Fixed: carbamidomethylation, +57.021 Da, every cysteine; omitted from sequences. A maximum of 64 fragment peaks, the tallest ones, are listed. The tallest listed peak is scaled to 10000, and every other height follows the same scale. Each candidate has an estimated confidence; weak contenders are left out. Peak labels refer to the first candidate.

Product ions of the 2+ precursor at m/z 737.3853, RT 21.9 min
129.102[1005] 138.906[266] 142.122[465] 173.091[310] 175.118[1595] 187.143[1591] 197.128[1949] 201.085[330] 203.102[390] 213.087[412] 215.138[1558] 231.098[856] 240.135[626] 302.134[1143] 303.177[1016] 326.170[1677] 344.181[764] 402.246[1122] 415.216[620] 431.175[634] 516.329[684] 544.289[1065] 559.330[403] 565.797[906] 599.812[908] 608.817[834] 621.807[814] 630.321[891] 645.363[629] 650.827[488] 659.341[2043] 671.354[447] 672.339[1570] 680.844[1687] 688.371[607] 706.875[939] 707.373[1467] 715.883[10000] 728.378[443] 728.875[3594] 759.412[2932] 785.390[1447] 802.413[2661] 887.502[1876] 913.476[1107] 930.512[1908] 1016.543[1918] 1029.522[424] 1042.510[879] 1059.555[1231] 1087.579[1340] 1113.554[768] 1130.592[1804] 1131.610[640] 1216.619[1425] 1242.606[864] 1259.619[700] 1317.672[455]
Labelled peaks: 175.118 y1 | 303.177 y2 | 402.246 y3 | 559.330 y4 | 688.371 y5 | 802.413 y6 | 930.512 y7 | 1059.555 y8 | 1130.592 y9 | 565.797 y9^2 | 1259.619 y10 | 630.321 y10^2 | 680.844 y11^2 | 215.138 b2 | 344.181 b3 | 415.216 b4 | 671.354 y5-17 | 785.390 y6-17 | 913.476 y7-17 | 1113.554 y9-17 | 1242.606 y10-17 | 621.807 y10-17^2 | 672.339 y11-17^2 | 197.128 b2-18 | 326.170 b3-18 | 187.143 a2 | 728.378 precursor-18^2 | 728.875 precursor-17^2 | 173.091 int EA-28 | 201.085 int EA | 203.102 int TE-28 | 213.087 int TE-18 | 231.098 int TE | 302.134 int TEA | 431.175 int TEAE
Possible peptides:
#1 ITEAEKNER(cit)VQR	90%
Modified residues: citrullination on R9
Elemental formula: C60H104N20O23
Theoretical neutral mass: 1472.7583 Da
Backbone bonds with an ion: 11 of 11
Protein's organism: Homo sapiens
Precursor neutral mass: 1472.756 Da

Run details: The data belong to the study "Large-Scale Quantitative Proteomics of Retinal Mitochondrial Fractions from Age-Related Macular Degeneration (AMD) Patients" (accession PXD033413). Species of origin: Homo sapiens. Recorded for this sample: material: retinal pigment epithelium, organelle-enriched fraction; clinical group: early AMD (Minnesota Grading System stage 2). The protease here was trypsin. The instrument was Orbitrap Fusion Lumos.